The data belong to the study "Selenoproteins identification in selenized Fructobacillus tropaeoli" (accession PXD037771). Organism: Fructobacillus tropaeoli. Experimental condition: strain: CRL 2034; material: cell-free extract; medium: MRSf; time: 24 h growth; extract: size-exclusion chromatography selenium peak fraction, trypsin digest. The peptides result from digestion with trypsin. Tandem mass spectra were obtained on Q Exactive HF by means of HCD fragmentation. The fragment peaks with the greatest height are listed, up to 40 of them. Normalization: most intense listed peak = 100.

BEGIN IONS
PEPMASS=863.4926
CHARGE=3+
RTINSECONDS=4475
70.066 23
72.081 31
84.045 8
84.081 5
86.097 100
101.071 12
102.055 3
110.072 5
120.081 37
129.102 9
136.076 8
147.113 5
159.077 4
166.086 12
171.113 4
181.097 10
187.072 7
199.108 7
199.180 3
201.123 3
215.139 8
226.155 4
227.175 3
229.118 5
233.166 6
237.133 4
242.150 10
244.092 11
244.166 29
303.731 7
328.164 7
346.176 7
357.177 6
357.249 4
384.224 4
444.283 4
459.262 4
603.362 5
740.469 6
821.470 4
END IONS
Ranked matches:
* VHGPLVFAVPTFIQDGAVAALQIPK - 90%
PTMs: none
Formula: C123H194N30O31
Intensity explained: 83%
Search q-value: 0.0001
Protein match: Aminotransferase (R53137_KAKDMLNK_00132, A0ABN9YIY2)
Taxon: Fructobacillus tropaeoli
Fragment annotation: 86.097 (Imm-L/I); 120.081 (Imm-F); 72.081 (Imm-V); 244.166 (y2); 70.066 (Imm-P); 101.071 (Imm-Q); 244.092 (internal-QD); 181.097 (internal-PT-18); 242.150 (internal-IQ); 129.102 (y1-18); 84.045 (Imm-Q-17); 199.108 (internal-PT); 328.164 (internal-PTF-18); 346.176 (internal-PTF); 357.177 (internal-IQD); 740.469 (y7); 84.081 (Imm-K-17); 603.362 (b6); 147.113 (y1); 110.072 (Imm-H); 357.249 (y3); 384.224 (internal-AALQ); 237.133 (b2); 171.113 (internal-AV); 226.155 (y2-18); 821.470 (b8); 459.262 (internal-PTFI)